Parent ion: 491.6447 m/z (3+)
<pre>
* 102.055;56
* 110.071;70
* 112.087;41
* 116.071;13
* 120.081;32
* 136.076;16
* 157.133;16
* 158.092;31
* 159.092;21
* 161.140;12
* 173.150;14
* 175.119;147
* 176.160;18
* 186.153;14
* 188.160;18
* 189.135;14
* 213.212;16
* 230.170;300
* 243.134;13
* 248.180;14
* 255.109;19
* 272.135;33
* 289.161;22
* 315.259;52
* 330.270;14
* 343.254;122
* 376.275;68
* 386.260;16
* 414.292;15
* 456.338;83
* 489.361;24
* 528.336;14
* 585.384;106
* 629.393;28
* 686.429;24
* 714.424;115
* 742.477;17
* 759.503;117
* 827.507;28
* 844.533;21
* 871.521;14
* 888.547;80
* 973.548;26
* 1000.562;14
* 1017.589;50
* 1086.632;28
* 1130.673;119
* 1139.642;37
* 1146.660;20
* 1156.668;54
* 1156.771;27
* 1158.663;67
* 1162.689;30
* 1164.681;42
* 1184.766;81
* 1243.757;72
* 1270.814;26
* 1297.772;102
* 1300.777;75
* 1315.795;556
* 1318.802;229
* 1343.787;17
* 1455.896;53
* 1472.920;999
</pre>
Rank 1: [TMT6plex]-LIEELK[TMT6plex]NR (prob. 0.99)
Modified residues: a TMT 6/10/11-plex tag on the N-terminus and a TMT 6/10/11-plex tag on K6; Formula: C60[13C]8H119N15[15N]2O18; Calculated mass: 1471.9128 Da; Precursor error: -0.4 ppm; Matched intensity: 58%; Bonds covered: 7 of 7; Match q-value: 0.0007; Species: Homo sapiens; Measured neutral mass: 1471.912 Da; Residues whose order the peaks leave open: none
Ions assigned: imm(E) (102.055); imm(R-NH3) (112.087); y1-NH3 (158.092); y1 (175.119); intact tag (230.170); y2-NH3 (272.135); y2 (289.161); a1 (315.259); b1 (343.254); b2 (456.338); b3 (585.384); y3-NH3 (629.393); a4 (686.429); b4 (714.424); y4-NH3 (742.477); y4 (759.503); b5 (827.507); y5-NH3 (871.521); y5 (888.547); y6-NH3 (1000.562); y6 (1017.589); y7 (1130.673); a6 (1156.771); b6 (1184.766); p (1472.920)

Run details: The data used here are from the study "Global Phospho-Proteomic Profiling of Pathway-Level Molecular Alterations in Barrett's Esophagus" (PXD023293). The material is from Homo sapiens. Experimental condition: material: esophageal biopsy; multiplexed: Barrett's esophagus, paired adjacent normal and non-Barrett's control biopsies. Proteins were digested with trypsin. Measurements were performed with Q Exactive HF-X as the instrument. Where isotope peaks gave a fragment's charge, it was converted to its singly charged m/z.